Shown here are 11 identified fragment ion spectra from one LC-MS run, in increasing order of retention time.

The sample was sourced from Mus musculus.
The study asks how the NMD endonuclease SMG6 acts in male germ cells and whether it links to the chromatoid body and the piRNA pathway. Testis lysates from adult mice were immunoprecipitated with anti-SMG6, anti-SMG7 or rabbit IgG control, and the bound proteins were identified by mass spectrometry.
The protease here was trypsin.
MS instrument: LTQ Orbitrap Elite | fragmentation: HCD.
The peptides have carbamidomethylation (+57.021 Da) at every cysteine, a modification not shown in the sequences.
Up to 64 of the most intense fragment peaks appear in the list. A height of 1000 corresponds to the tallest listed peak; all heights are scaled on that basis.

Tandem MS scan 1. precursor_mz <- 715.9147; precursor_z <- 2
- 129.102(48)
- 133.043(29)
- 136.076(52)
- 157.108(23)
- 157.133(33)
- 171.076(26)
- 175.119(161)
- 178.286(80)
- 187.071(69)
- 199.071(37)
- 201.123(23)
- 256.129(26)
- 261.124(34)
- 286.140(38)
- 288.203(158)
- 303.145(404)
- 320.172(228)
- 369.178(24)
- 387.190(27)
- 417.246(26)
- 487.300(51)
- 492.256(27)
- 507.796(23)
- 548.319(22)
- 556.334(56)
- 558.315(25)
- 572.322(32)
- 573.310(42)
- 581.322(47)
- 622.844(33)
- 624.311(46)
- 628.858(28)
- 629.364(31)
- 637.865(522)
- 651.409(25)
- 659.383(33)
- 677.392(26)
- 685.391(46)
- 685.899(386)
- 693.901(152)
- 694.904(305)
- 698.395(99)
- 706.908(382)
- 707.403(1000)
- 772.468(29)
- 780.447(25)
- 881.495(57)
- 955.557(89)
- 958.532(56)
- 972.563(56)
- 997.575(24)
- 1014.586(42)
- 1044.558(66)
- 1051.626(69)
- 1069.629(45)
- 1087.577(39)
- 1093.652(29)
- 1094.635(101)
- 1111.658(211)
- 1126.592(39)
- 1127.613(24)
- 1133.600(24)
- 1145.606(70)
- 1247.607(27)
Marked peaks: y1 = 175.119, y2 = 288.203, y3 = 417.246, y10 = 1111.658, y10²⁺ = 556.334, b2 = 320.172, b9 = 1014.586, b9²⁺ = 507.796, b10²⁺ = 572.322, b11²⁺ = 628.858, y1-H2O = 157.108, y10-H2O = 1093.652, y10-NH3 = 1094.635, b2-NH3 = 303.145, b10-NH3 = 1126.592, parent-H2O²⁺ = 706.908, parent-NH3²⁺ = 707.403, internal TV = 201.123, internal PGT = 256.129, Imm-Y = 136.076, b11²⁺+i = 629.364
Best match: YRPGTVALREIR
Assignment confidence: 90%
Other candidates: nothing close
Matched intensity: 50%

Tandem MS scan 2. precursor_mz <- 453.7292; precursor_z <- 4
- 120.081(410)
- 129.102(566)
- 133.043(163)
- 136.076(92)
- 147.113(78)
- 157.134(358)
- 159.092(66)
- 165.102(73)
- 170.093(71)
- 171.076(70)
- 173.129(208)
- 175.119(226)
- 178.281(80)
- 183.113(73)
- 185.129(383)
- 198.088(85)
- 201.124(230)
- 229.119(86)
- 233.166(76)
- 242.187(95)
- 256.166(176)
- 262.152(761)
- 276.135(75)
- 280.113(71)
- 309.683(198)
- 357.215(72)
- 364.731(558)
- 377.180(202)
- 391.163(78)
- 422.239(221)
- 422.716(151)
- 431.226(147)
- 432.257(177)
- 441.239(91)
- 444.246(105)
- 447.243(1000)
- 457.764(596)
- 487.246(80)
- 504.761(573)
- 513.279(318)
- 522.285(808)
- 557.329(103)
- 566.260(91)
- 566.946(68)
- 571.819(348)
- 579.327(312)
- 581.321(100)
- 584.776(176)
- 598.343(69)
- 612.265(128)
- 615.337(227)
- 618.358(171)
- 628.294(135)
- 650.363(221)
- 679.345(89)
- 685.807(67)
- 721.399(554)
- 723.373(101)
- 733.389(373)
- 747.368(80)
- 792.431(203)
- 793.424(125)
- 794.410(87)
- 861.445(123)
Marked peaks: y1 = 175.119, y2 = 262.152, y3 = 377.180, y5 = 618.358, y5²⁺ = 309.683, y6 = 733.389, y7 = 861.445, y7²⁺ = 431.226, y8²⁺ = 504.761, y9²⁺ = 584.776, y10²⁺ = 628.294, y11²⁺ = 685.807, y14³⁺ = 566.946, b2 = 242.187, b5 = 557.329, y7-NH3²⁺ = 422.716, internal DLK = 357.215, internal FQD = 391.163, internal KTVD = 444.246, Imm-F = 120.081, Imm-C(cam) = 133.043
Best match: LKTVDSCFQDLKDSR
Assignment confidence: 99%
Other candidates: nothing close
Matched intensity: 32%
Protein match: Leucine zipper transcription factor-like protein 1 (Lztfl1, Q9JHQ5)
Residues: 29-43
Organism: Mus musculus

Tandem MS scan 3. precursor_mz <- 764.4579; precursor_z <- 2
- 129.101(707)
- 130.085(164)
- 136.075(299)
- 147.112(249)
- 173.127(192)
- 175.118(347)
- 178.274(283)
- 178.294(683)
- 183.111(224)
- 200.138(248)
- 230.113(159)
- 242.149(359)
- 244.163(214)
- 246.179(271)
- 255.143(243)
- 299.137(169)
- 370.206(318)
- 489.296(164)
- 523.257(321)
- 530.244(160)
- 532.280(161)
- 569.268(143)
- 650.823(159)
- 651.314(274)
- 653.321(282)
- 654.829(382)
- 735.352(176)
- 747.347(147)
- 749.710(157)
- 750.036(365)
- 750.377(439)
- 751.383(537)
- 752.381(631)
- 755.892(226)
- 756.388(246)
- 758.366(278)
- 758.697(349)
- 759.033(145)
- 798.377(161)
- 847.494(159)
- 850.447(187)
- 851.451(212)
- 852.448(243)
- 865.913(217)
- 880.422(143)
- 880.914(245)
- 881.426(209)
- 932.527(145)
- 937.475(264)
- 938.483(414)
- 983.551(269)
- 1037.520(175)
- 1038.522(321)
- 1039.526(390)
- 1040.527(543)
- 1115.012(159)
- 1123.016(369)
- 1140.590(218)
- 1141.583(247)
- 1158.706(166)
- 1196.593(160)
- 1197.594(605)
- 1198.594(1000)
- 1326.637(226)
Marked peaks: y1 = 147.112, y2 = 246.179, y4 = 489.296, y8 = 932.527, y10 = 1158.706, b2 = 242.149, b3 = 370.206, y1-H2O = 129.101, y1-NH3 = 130.085
Best match: IQQILKDSLKDVK
Assignment confidence: 90%
Other candidates: nothing close
Matched intensity: 14%

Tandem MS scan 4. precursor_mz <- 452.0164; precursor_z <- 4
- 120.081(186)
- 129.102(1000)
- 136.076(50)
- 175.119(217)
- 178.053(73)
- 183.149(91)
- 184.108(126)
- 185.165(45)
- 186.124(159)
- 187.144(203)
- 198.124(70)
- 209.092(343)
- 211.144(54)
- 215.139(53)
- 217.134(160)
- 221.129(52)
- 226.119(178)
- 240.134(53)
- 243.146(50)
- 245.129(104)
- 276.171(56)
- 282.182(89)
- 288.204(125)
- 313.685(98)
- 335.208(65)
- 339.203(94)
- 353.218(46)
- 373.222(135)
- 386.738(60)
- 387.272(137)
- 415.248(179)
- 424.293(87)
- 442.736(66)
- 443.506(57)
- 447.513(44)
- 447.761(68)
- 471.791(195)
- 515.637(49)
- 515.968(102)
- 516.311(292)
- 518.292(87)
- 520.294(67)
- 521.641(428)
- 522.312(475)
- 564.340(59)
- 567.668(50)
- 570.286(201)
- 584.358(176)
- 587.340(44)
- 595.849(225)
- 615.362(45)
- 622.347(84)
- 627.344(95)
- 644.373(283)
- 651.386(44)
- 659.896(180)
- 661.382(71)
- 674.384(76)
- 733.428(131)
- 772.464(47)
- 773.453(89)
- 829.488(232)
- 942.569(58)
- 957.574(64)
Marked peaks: y1 = 175.119, y2 = 288.204, y3 = 387.272, y4 = 516.311, y5 = 644.373, y6 = 772.464, y6²⁺ = 386.738, y7 = 829.488, y7²⁺ = 415.248, y8 = 942.569, y8²⁺ = 471.791, y9²⁺ = 522.312, y10²⁺ = 595.849, y11²⁺ = 659.896, y12²⁺ = 733.428, y13³⁺ = 521.641, y14³⁺ = 564.340, b2 = 243.146, b5 = 615.362, y5-NH3 = 627.344, y5-H2O²⁺ = 313.685, y10-NH3²⁺ = 587.340, y11-NH3²⁺ = 651.386, b2-NH3 = 226.119, parent-H2O⁴⁺ = 447.513, parent-NH3⁴⁺ = 447.761, internal GK = 186.124, internal TL-CO = 187.144, internal TL = 215.139, internal PF-CO = 217.134, internal PF = 245.129, internal FK = 276.171, internal KPF = 373.222, internal PFKF = 520.294, Imm-F = 120.081
Best match: NKPFKFTLGKQEVIR
Assignment confidence: 99%
Other candidates: nothing close
Matched intensity: 59%
Protein match: Peptidyl-prolyl cis-trans isomerase FKBP1A (Fkbp1a, P26883)
Residues: 44-58
Organism: Mus musculus

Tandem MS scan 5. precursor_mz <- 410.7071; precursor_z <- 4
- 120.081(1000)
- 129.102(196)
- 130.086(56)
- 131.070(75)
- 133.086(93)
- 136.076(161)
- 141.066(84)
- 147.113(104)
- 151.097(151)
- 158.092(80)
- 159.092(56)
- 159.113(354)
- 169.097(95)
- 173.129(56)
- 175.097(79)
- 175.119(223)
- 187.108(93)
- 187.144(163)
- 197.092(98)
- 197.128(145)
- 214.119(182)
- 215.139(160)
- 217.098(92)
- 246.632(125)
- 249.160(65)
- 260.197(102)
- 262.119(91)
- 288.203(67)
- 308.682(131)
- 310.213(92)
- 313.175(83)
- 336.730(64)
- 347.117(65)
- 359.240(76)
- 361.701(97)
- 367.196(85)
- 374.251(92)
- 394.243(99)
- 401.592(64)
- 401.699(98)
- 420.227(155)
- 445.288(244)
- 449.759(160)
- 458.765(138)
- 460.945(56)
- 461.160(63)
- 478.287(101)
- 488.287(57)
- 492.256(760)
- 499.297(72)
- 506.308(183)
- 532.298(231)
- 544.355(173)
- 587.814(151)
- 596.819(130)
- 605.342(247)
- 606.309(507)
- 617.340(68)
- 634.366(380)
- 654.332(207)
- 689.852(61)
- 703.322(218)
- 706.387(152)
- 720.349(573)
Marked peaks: y1 = 175.119, y3 = 374.251, y4 = 445.288, y5 = 544.355, y6²⁺ = 336.730, y7²⁺ = 394.243, y8²⁺ = 458.765, y9²⁺ = 532.298, y10²⁺ = 596.819, y11²⁺ = 654.332, y12²⁺ = 689.852, b2 = 262.119, y1-NH3 = 158.092, y8-H2O²⁺ = 449.759, y10-H2O²⁺ = 587.814, Imm-F = 120.081
Best match: FNADEFEDKVAAKR
Assignment confidence: 99%
Other candidates: nothing close
Matched intensity: 30%
Protein match: Large ribosomal subunit protein uL16-like (Rpl10l, P86048)
Residues: 176-189
Organism: Mus musculus

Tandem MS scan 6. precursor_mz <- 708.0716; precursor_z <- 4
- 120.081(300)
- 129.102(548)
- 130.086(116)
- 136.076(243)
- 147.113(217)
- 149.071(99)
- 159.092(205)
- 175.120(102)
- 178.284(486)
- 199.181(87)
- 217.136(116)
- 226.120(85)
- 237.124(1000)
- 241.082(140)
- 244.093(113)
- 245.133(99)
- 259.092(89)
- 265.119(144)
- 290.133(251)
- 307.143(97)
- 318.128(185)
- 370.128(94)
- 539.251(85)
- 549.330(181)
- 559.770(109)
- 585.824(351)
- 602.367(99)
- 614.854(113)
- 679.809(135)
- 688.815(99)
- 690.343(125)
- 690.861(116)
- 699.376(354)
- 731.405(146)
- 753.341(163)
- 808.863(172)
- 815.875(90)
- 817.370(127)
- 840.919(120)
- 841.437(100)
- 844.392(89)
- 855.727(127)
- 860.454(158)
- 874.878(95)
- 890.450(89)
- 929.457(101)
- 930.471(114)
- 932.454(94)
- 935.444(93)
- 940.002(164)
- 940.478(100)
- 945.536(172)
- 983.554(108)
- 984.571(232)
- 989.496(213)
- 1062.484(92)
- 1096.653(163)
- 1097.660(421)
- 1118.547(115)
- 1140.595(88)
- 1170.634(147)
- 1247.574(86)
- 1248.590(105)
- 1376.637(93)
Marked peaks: y1 = 147.113, y5 = 602.367, y6 = 731.405, y7 = 860.454, y8 = 989.496, y9 = 1118.547, y9²⁺ = 559.770, y10 = 1247.574, y11 = 1376.637, y11²⁺ = 688.815, y12²⁺ = 753.341, y13²⁺ = 817.370, y21³⁺ = 855.727, b2 = 265.119, b8 = 935.444, y1-H2O = 129.102, y1-NH3 = 130.086, y11-H2O²⁺ = 679.809, y13-NH3²⁺ = 808.863, a2 = 237.124, Imm-F = 120.081, Imm-Y = 136.076
Best match: TYDQAKDLFNQEEEEEEEEIRGK
Assignment confidence: 99%
Other candidates: nothing close
Matched intensity: 42%
Protein match: Adenylate kinase 7 (Ak7, Q9D2H2)
Residues: 377-399
Organism: Mus musculus

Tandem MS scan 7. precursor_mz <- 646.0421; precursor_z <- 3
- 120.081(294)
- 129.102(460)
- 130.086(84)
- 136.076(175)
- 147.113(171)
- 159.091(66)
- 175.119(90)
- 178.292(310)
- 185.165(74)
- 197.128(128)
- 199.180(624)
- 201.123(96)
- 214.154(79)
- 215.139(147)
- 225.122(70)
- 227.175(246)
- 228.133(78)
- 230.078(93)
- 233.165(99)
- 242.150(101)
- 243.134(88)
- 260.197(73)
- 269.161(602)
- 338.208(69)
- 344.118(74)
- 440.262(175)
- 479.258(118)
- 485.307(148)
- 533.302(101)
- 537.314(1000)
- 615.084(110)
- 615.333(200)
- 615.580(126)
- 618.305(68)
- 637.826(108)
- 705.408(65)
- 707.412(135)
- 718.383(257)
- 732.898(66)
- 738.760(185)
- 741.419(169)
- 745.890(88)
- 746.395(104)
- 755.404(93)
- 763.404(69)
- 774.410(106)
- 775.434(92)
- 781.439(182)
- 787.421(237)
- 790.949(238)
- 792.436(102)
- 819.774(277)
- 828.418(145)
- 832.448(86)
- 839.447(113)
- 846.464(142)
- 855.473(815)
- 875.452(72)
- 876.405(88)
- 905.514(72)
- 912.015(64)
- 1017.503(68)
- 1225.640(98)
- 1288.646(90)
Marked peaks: y1 = 147.113, y2 = 260.197, y4 = 485.307, y12²⁺ = 741.419, y13²⁺ = 790.949, y14²⁺ = 855.473, y15²⁺ = 912.015, b2 = 227.175, y1-H2O = 129.102, y1-NH3 = 130.086, y12-NH3²⁺ = 732.898, y14-H2O²⁺ = 846.464, b3-H2O = 338.208, a2 = 199.180
Best match: LIEVQDELIRLEPQLK
Assignment confidence: 90%
Other candidates: nothing close
Matched intensity: 31%
Protein match: Centromere protein U (Cenpu, Q8C4M7)
Residues: 312-327
Organism: Mus musculus
Another precursor seems to contribute: DNNLLGKFDLTGIPPAPR [z=3] - y1 = 175.119, b2 = 230.078, b3 = 344.118, y4 = 440.262, y5 = 537.314, b7 = 755.404, b9 = 1017.503, b12 = 1288.646

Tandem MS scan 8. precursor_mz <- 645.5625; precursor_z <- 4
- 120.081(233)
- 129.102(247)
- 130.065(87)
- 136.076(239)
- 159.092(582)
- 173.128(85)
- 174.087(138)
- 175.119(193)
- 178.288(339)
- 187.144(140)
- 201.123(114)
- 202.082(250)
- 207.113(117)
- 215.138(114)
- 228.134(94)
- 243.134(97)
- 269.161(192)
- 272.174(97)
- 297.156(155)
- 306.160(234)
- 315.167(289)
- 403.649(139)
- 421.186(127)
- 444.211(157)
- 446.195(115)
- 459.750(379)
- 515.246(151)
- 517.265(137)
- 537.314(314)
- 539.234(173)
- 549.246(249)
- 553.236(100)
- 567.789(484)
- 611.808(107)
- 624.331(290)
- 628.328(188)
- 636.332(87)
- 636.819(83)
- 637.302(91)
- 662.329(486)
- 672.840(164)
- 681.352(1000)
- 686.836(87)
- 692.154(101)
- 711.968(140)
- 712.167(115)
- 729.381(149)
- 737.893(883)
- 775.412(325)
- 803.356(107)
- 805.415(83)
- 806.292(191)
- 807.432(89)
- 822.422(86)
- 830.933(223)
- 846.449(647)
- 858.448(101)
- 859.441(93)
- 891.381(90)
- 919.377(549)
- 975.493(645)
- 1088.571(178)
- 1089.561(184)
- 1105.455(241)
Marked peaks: y1 = 175.119, y8²⁺ = 459.750, y9²⁺ = 517.265, y10²⁺ = 567.789, y11²⁺ = 624.331, y12²⁺ = 681.352, y13²⁺ = 737.893, y14²⁺ = 830.933, b6 = 806.292, b6²⁺ = 403.649, b7 = 919.377, b8 = 1105.455, b8²⁺ = 553.236, y12-NH3²⁺ = 672.840, y13-NH3²⁺ = 729.381, y14-NH3²⁺ = 822.422, a7 = 891.381, internal SI-CO = 173.128, internal LT-CO = 187.144, internal SI = 201.123, internal LT = 215.138, internal NL = 228.134, Imm-W = 159.092
Best match: CDMRENLWLNLTDGSILCGRR
Assignment confidence: 90%
Other candidates: nothing close
Matched intensity: 45%
Protein match: Ubiquitin carboxyl-terminal hydrolase 5 (Usp5, P56399)
Residues: 202-222
Organism: Mus musculus
Another precursor seems to contribute: NSLEALLQDMR [z=2] - b2 = 202.082, y2 = 306.160, b3 = 315.167, y3 = 421.186, b4 = 444.211, b5 = 515.246, y4 = 549.246, b6 = 628.328, y5 = 662.329, y6 = 775.412, y7 = 846.449, y8 = 975.493, y9 = 1088.571

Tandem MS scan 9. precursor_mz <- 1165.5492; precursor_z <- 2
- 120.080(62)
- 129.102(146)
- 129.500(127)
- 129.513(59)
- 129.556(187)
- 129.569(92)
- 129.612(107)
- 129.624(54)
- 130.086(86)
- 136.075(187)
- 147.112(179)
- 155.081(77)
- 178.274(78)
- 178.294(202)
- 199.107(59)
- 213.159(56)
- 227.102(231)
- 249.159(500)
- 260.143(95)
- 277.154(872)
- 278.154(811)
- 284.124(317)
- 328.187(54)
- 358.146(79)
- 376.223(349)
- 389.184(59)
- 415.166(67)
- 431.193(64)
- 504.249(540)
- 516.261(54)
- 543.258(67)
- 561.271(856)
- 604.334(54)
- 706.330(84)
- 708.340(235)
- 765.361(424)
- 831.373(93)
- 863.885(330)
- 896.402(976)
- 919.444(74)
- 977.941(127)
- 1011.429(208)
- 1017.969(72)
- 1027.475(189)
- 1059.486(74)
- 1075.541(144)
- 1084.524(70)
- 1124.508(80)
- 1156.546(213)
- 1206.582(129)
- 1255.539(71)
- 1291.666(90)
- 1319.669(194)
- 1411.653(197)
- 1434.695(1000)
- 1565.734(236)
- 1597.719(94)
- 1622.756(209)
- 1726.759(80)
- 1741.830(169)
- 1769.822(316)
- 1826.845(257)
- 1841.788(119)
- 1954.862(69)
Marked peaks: y1 = 147.112, y2 = 278.154, y4 = 504.249, y5 = 561.271, y6 = 708.340, y7 = 765.361, y8 = 896.402, y9 = 1011.429, y10 = 1124.508, y12 = 1411.653, y12²⁺ = 706.330, y14 = 1597.719, y15 = 1726.759, y15²⁺ = 863.885, y16 = 1841.788, y17 = 1954.862, y17²⁺ = 977.941, y18²⁺ = 1027.475, b2 = 277.154, b3 = 376.223, b5 = 604.334, b8 = 919.444, b9 = 1075.541, b10 = 1206.582, b11 = 1319.669, b12 = 1434.695, b13 = 1565.734, b14 = 1622.756, b15 = 1769.822, b16 = 1826.845, y1-H2O = 129.102, y1-NH3 = 130.086, y2-H2O = 260.143, y3-H2O = 389.184, y5-H2O = 543.258, b18-H2O²⁺ = 1017.969, a2 = 249.159, a11 = 1291.666, a15 = 1741.830, parent-H2O²⁺ = 1156.546, internal GP = 155.081, internal PE-CO = 199.107, internal LV = 213.159, internal PE = 227.102, internal GPE = 284.124, internal VLD = 328.187, internal PEM = 358.146, internal GPEM = 415.166, internal FGPE = 431.193, internal DRML = 516.261, Imm-F = 120.080, Imm-Y = 136.075
Best match: YLVLDEADRMLDMGFGPEMK
Assignment confidence: 99%
Other candidates: nothing close
Matched intensity: 91%
Protein match: ATP-dependent RNA helicase DDX4 (Ddx4, Q61496)
Residues: 415-434
Organism: Mus musculus

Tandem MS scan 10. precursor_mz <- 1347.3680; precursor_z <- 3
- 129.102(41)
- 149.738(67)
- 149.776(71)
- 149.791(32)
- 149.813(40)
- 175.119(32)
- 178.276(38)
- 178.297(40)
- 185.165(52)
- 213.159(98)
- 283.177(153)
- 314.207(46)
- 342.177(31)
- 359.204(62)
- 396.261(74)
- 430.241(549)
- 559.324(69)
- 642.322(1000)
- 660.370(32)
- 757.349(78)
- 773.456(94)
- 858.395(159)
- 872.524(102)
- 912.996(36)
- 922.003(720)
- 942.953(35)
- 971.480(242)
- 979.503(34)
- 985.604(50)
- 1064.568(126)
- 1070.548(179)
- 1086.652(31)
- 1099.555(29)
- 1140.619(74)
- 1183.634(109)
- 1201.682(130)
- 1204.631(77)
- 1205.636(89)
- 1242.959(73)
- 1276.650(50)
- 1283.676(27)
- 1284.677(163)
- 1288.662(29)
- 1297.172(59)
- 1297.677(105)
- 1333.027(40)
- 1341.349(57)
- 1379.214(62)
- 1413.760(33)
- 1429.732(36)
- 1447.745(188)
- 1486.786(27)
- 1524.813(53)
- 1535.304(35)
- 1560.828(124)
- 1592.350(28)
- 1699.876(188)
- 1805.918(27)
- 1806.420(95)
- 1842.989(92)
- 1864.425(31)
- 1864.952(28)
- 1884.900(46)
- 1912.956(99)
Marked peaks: y1 = 175.119, y3 = 359.204, y4 = 430.241, y6 = 642.322, y7 = 757.349, y8 = 858.395, y9 = 971.480, y10 = 1070.548, y11 = 1183.634, y12 = 1284.677, y13 = 1447.745, y14 = 1560.828, y17 = 1842.989, y17²⁺ = 922.003, y20²⁺ = 1064.568, y34³⁺ = 1242.959, y35³⁺ = 1276.650, b2 = 213.159, b3 = 314.207, b10 = 1140.619, b14 = 1524.813, b17 = 1912.956, b20²⁺ = 1099.555, b24²⁺ = 1297.172, b28²⁺ = 1535.304, b31²⁺ = 1699.876, b33²⁺ = 1805.918, y3-NH3 = 342.177, y13-H2O = 1429.732, y17-H2O²⁺ = 912.996, y33-H2O²⁺ = 1806.420, b24-NH3²⁺ = 1288.662, a2 = 185.165, parent-H2O³⁺ = 1341.349, internal PGK = 283.177, internal PGKL = 396.261, internal PGKLY = 559.324, internal PGKLYT = 660.370, b24²⁺+i = 1297.677
Best match: VLTPTQVMNRPSSISWDGLDPGKLYTLVLTDPDAPSR
Assignment confidence: 99%
Other candidates: nothing close
Matched intensity: 81%
Protein match: Phosphatidylethanolamine-binding protein 1 (Pebp1, P70296)
Residues: 40-76
Organism: Mus musculus

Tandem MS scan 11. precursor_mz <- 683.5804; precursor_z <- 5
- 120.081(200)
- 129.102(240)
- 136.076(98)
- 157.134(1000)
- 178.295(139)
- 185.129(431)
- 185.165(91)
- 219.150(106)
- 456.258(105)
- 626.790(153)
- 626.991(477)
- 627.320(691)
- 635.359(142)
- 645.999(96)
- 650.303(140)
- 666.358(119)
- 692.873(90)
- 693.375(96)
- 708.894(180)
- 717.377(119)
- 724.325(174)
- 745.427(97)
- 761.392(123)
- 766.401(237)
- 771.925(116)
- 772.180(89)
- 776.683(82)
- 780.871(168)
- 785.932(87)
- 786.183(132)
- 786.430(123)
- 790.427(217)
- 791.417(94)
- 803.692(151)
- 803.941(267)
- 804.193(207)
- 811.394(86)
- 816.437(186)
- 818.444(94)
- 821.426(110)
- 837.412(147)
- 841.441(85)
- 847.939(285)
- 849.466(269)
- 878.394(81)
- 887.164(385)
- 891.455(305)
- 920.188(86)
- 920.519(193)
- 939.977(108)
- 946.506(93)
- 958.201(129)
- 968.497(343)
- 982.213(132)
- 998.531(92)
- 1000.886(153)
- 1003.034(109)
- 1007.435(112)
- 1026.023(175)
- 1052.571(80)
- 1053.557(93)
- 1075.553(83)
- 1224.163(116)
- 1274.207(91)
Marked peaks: y6 = 745.427, y11²⁺ = 692.873, y12²⁺ = 761.392, y17²⁺ = 1003.034, y18²⁺ = 1052.571, y22²⁺ = 1224.163, y22³⁺ = 816.437, y23³⁺ = 849.466, y24³⁺ = 887.164, y25³⁺ = 920.188, y26³⁺ = 958.201, y28³⁺ = 1000.886, b2 = 185.129, a2 = 157.134, Imm-Y = 136.076, y11²⁺+i = 693.375, y25³⁺+i = 920.519
Best match: AIAGTGANVIVTGGKVADIALHYANKYNIMLVR
Assignment confidence: 90%
Other candidates: nothing close
Matched intensity: 32%